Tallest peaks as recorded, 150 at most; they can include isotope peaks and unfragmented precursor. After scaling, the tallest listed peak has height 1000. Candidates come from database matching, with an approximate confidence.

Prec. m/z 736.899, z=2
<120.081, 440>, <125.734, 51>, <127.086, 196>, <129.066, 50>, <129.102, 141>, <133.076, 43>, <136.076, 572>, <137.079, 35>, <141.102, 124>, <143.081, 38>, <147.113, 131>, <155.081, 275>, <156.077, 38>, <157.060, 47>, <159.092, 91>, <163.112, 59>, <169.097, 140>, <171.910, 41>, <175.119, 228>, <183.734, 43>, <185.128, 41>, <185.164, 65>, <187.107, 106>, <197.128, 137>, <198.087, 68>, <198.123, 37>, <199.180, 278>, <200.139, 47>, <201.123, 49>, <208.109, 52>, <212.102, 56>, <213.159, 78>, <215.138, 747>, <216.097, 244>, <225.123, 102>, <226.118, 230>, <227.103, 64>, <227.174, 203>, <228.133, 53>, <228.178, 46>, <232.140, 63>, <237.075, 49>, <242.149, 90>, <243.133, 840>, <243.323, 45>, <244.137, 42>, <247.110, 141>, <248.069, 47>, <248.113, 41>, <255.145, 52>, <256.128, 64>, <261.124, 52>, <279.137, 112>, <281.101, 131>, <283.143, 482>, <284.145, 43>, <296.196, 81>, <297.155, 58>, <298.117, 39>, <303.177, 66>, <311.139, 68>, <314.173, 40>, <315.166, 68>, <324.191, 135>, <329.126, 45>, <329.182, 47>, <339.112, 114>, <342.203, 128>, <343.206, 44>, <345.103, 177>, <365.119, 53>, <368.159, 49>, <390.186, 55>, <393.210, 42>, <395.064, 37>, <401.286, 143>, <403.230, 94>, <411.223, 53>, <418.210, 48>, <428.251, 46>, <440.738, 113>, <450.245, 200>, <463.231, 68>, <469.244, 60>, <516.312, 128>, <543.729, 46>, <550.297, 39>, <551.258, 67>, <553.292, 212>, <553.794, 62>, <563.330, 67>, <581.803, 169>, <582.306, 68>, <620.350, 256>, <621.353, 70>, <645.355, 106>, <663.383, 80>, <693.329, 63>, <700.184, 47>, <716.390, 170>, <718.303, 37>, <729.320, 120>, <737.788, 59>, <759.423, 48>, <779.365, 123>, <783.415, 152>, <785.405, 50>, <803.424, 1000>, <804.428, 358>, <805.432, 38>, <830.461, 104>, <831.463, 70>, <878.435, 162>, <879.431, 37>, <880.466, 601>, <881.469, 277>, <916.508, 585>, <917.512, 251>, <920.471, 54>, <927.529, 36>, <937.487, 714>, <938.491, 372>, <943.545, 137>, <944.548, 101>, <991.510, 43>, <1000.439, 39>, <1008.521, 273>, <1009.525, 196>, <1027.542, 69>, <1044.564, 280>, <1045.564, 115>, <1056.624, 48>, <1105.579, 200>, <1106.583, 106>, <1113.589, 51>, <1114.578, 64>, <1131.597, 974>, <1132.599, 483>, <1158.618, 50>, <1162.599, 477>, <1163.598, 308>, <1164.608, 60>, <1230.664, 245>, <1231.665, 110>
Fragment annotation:
| m/z | ion |
|---|---|
| 175.119 | y(1) |
| 215.138 | a(2) |
| 225.123 | b(2)-H2O |
| 243.133 | b(2) |
| 244.137 | b(2) isotope |
| 297.155 | int. VSQ-H2O |
| 315.166 | int. VSQ |
| 324.191 | b(3)-H2O |
| 329.182 | int. SQI |
| 342.203 | b(3) |
| 343.206 | b(3) isotope |
| 393.210 | y(7)-H2O++ |
| 401.286 | y(3) |
| 411.223 | b(4)-H2O |
| 428.251 | int. LVSQ |
| 450.245 | y(8)-NH3++ |
| 516.312 | y(4) |
| 645.355 | y(5) |
| 716.390 | y(6) |
| 803.424 | y(7) |
| 804.428 | y(7) isotope |
| 805.432 | y(7) 2nd isotope |
| 916.508 | y(8) |
| 917.512 | y(8) isotope |
| 1027.542 | y(9)-NH3 |
| 1044.564 | y(9) |
| 1045.564 | y(9) isotope |
| 1113.589 | y(10)-H2O |
| 1114.578 | y(10)-NH3 |
| 1131.597 | y(10) |
| 1132.599 | y(10) isotope |
| 1230.664 | y(11) |
| 1231.665 | y(11) isotope |
Best candidate: ELVSQISAEDLLR - 99%
Calculated monoisotopic mass: 1471.7882 Da; Protein: Ephrin type-B receptor 4 (EPHB4, P54760); Protein positions: 937-949; Measured neutral mass: 1471.783 Da; Cleavage: one end was not made by the enzyme

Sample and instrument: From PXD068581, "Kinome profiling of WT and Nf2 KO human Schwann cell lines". The sample analysed here came from Homo sapiens. Sample details: strain: hTERT ipn02.3 2lambda Schwann cell line; material: cultured Schwann cells; genotype: NF2 knockout; clone: NF2 knockout clone 3; medium: DMEM with 10% fetal bovine serum; extract: multiplexed kinase inhibitor bead (MIB) enrichment. Cleavage enzyme: trypsin. MS/MS on Q Exactive HF, fragmentation by HCD.